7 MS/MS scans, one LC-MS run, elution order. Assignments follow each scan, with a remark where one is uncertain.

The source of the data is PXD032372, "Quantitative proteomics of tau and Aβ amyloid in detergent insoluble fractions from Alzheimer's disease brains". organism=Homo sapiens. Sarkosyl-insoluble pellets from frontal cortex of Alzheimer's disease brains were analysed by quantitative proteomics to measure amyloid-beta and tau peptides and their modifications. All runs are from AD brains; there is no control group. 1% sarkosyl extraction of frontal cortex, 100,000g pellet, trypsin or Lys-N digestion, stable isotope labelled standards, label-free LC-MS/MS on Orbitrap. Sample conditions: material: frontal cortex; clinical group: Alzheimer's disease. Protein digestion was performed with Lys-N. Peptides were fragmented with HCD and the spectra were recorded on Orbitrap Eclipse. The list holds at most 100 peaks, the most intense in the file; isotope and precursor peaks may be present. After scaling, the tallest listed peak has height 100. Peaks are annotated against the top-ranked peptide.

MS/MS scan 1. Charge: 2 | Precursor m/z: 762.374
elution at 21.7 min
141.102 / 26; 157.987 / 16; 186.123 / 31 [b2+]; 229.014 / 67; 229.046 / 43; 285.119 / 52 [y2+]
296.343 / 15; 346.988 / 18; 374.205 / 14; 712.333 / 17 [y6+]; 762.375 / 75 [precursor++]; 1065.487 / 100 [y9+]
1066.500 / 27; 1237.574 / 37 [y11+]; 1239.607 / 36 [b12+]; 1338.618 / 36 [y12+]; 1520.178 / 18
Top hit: GKTATPQQAQEVHE
Certainty: 90%

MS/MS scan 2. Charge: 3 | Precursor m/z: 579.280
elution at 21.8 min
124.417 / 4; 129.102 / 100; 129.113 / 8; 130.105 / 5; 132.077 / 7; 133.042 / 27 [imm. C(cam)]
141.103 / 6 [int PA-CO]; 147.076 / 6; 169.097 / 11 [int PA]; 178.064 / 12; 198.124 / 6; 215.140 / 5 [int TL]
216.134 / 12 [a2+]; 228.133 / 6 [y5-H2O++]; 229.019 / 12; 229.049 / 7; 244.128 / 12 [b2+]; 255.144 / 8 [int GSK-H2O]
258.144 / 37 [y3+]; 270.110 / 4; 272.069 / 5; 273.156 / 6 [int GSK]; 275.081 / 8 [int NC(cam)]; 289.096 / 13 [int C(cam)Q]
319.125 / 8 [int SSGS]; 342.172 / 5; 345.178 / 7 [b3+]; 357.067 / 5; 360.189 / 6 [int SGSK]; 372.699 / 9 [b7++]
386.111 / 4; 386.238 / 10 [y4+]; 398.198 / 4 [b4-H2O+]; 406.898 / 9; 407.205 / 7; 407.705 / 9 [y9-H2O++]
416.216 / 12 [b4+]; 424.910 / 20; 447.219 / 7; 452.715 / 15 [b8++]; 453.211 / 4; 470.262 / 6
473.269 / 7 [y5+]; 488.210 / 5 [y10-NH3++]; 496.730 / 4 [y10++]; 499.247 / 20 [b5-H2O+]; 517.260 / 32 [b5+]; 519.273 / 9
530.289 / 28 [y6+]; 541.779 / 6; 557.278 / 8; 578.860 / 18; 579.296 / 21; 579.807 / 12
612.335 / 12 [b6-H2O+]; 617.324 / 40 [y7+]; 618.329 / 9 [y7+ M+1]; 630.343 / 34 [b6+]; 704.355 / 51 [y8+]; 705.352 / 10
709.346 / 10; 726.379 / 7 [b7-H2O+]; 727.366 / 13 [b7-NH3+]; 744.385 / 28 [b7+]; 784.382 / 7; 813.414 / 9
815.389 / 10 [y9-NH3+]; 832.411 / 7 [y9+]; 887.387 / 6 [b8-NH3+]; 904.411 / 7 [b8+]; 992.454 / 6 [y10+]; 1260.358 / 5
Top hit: KDTATLNC(cam)QSSGSKPAA
Certainty: 99%

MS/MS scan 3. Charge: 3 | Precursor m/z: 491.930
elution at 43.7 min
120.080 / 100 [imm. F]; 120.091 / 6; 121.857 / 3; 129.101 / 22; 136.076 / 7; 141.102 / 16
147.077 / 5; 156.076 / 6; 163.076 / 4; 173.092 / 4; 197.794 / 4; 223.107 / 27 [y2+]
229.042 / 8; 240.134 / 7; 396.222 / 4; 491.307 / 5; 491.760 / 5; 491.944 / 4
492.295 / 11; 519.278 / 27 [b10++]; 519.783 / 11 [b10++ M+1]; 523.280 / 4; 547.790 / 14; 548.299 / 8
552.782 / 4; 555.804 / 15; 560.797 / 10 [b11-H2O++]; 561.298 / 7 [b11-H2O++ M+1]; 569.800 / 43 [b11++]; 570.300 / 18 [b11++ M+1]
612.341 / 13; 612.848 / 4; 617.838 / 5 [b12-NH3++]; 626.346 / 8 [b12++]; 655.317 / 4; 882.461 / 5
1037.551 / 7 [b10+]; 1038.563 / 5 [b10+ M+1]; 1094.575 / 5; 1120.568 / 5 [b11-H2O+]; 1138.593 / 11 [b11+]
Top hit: KAQVARPGGD(cam)TIFG
Certainty: 25%
Alternatives: (cam)-KAQVARPGGDTIFG 5%; something else 70%
Positional isomers that this scan does not fully resolve.

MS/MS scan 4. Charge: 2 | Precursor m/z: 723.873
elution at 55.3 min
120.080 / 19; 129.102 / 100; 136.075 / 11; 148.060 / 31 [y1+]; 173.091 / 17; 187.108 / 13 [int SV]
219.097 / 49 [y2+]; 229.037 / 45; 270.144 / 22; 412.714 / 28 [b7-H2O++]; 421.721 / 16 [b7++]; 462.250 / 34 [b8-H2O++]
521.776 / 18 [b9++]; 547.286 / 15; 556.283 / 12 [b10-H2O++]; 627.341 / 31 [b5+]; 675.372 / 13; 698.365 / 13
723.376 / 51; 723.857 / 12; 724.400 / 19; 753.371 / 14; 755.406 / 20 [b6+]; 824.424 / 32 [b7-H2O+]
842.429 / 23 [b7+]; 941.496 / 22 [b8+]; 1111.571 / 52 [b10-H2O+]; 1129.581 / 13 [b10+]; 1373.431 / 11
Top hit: KE(cam)NVVQSVTSVAE
Certainty: 65%
Alternatives: something else 35%

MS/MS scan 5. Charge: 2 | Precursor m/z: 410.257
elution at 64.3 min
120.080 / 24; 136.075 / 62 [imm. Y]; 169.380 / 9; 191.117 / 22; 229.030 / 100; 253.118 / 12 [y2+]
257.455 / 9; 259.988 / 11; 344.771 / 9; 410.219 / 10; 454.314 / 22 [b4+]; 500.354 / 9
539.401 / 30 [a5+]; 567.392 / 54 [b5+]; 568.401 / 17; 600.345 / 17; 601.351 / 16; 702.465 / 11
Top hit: RLAILYA
Certainty: 55%
Alternatives: something else 45%

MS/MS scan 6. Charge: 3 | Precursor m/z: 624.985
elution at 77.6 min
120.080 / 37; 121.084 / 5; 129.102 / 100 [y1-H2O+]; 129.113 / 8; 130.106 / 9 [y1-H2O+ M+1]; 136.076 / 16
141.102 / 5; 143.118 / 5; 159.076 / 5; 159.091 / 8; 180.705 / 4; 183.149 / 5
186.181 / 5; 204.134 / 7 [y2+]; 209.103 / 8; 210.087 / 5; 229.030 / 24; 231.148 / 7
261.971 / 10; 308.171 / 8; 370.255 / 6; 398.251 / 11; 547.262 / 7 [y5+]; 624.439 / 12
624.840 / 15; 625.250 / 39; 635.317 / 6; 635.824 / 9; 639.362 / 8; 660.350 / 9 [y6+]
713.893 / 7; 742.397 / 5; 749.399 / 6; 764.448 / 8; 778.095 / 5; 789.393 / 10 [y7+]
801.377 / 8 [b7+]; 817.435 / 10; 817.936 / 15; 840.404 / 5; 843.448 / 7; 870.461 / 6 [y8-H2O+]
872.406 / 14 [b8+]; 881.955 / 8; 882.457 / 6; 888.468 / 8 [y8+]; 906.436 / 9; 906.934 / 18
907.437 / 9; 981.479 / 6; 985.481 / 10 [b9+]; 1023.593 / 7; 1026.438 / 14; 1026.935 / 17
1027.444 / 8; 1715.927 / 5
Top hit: KEEVGEEAIVELVEN(deam)GK
Certainty: 85%
Alternatives: something else 15%

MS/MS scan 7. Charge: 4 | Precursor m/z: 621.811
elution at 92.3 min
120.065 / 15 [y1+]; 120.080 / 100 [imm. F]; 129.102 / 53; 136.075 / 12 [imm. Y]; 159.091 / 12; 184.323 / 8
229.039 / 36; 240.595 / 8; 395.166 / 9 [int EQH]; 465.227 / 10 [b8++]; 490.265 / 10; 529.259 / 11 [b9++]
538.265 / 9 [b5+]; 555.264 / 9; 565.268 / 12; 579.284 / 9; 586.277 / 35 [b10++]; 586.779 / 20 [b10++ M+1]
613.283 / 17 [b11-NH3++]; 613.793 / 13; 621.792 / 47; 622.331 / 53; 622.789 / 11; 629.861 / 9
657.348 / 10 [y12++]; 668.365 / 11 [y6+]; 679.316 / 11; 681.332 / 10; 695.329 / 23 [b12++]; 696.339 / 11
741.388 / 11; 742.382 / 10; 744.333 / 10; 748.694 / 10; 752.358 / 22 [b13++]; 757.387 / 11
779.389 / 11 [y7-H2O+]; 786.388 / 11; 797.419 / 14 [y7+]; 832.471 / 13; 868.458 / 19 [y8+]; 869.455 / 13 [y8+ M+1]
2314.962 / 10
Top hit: KSNAHYN(deam)LQNAFNLAEQHLGLT
Certainty: 50%
Alternatives: KSN(deam)AHYNLQNAFNLAEQHLGLT 25%; something else 25%
Positional isomers that this scan does not fully resolve.